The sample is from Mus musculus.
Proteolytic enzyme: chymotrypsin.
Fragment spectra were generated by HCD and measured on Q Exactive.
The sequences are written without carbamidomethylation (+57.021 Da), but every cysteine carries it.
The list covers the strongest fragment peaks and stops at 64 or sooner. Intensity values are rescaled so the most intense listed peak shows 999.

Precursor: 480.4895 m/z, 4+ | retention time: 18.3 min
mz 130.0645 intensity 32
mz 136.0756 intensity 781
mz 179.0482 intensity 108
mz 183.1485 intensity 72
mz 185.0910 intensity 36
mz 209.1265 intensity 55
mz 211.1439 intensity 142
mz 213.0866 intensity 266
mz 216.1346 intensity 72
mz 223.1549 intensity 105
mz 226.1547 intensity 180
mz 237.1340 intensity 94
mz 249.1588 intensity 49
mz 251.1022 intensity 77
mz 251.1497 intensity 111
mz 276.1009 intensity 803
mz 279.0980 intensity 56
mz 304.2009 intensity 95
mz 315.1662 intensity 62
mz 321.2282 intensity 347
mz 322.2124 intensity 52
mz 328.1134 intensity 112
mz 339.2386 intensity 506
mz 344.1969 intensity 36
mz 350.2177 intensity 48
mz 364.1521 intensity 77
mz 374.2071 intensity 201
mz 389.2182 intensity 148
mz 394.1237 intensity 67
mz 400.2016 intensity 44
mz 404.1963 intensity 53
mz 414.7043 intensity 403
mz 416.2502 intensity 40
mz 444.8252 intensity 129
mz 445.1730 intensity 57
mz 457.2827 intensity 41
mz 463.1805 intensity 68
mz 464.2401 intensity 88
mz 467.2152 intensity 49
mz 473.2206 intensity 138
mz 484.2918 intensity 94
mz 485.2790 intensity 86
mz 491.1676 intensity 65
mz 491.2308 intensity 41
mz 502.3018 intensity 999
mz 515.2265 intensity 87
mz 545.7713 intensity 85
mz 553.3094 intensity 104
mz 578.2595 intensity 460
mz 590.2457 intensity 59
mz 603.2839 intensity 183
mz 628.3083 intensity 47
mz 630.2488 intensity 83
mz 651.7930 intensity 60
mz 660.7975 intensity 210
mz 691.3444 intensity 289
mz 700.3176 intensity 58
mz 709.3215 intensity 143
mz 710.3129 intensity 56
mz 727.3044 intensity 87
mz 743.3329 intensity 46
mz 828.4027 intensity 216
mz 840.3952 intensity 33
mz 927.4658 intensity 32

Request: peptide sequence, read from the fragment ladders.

At charge 4+, a precursor m/z of 480.4895 gives a neutral mass of 1917.929 Da.

y-ion ladder, read starting at the C-terminus, from H2O plus a proton (19.018):
y1 179.0482: +160.0304 = C(+57.02)
y2 276.1009: +97.0527 = P
y3 404.1963: +128.0954 = K
y4 491.2308: +87.0345 = S
y5 578.2595: +87.0287 = S
y6 691.3444: +113.0849 = L/I
y7 828.4027: +137.0583 = H
y8 927.4658: +99.0631 = V
Whole peptide (MH+) minus the last y ion: 991.47 = a gap, not read here

b ions in order from the N-terminus, measured from a proton (1.007):
b2 226.1547: +225.1474 = a gap that may be K + P (this step gives no order)
b3 339.2386: +113.0839 = L/I
b4 502.3018: +163.0632 = Y

Joining the ladders at b 502.3018 and y 927.4658: 490.18 = a gap, not read here

So far the sequence reads <225.1474>LY<490.18>VHLSSKPC, with masses in place of the unread parts. L is written for L/I.

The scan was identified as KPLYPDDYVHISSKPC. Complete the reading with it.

KP weighs 225.148, for the gap of 225.1474.
PDDY weighs 490.170, for the gap of 490.18.
The whole peptide comes to 1917.929 Da, against 1917.929 measured.

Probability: 0.99
Peak assignments:
ion	m/z
imm. Y	136.08
y1	179.05
int. PL-CO	183.15
int. PD-CO	185.09
b2-NH3	209.13
int. PL	211.14
int. PD	213.09
int. SK	216.13
int. HI-CO	223.15
b2	226.15
int. VH	237.13
int. DY-CO	251.10
int. HI	251.15
y2	276.10
int. DY	279.10
b3-H2O	321.23
b3-NH3	322.21
int. PDD	328.11
b3	339.24
int. VHI	350.22
int. PLY	374.21
int. DDY	394.12
y3	404.20
y7++	414.70
int. ISSK	416.25
y8++	464.24
y12+++	473.22
b4-H2O	484.29
b4-NH3	485.28
y4	491.23
b4	502.30
int. DYVH	515.23
y9++	545.77
y5	578.26
int. PDDYV	590.25
y10++	603.28
y11-H2O++	651.79
y11++	660.80
y6	691.34
y12-H2O++	700.32
y12++	709.32
int. PDDYVH	727.30
y7	828.40
y8	927.47